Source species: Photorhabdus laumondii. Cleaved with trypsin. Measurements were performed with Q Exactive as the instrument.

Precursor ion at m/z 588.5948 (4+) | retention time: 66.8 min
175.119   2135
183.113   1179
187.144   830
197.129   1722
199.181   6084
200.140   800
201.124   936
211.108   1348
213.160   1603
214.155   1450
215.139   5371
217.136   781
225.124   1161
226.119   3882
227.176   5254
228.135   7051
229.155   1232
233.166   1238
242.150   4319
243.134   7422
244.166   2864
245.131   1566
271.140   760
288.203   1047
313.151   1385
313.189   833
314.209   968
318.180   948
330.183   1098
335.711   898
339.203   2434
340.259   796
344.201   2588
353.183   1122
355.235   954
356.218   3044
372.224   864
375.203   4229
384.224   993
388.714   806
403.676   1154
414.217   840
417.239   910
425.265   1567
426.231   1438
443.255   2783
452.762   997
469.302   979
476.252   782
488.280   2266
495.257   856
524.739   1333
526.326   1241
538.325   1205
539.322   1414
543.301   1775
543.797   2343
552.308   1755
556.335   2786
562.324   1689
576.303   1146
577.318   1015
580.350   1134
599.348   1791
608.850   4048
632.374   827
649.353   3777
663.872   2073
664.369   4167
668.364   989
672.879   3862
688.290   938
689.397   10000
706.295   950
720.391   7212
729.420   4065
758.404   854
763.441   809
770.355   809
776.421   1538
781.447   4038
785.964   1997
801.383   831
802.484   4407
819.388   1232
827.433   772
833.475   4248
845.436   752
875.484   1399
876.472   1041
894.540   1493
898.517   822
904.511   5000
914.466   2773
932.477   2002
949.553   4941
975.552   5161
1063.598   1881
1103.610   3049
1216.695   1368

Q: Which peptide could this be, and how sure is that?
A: LEILSPQILQLQAAIASHHIR
Estimated probability: 0.99

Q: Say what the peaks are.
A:
- 175.12: y1
- 183.11: int LS-H2O
- 199.18: int IL-CO
- 201.12: int LS
- 214.16: int QI-CO
- 215.14: a2
- 225.12: b2-H2O
- 226.12: int PQ
- 227.18: int IL
- 242.15: int QI
- 243.13: b2
- 271.14: int QAA
- 288.20: y2
- 313.15: int SPQ
- 313.19: int LQA
- 314.21: int ILS
- 339.20: int PQI
- 355.24: int QIL
- 356.22: b3
- 384.22: int LQAA
- 417.24: y7 2+
- 425.27: y3
- 426.23: int LSPQ
- 443.26: int EILS
- 452.76: y8 2+
- 469.30: b4
- 488.28: y9 2+
- 538.33: b5-H2O
- 543.30: y10-H2O 2+
- 543.80: y10-NH3 2+
- 552.31: y10 2+
- 556.34: b5
- 562.32: y4
- 580.35: int PQILQ
- 599.35: y16 3+
- 608.85: y11 2+
- 649.35: y5
- 663.87: y12-H2O 2+
- 664.37: y12-NH3 2+
- 672.88: y12 2+
- 720.39: y6
- 729.42: y13 2+
- 763.44: b7-H2O
- 781.45: b7
- 785.96: y14 2+
- 833.48: y7
- 898.52: y16 2+
- 904.51: y8
- 975.55: y9
- 1103.61: y10
- 1216.70: y11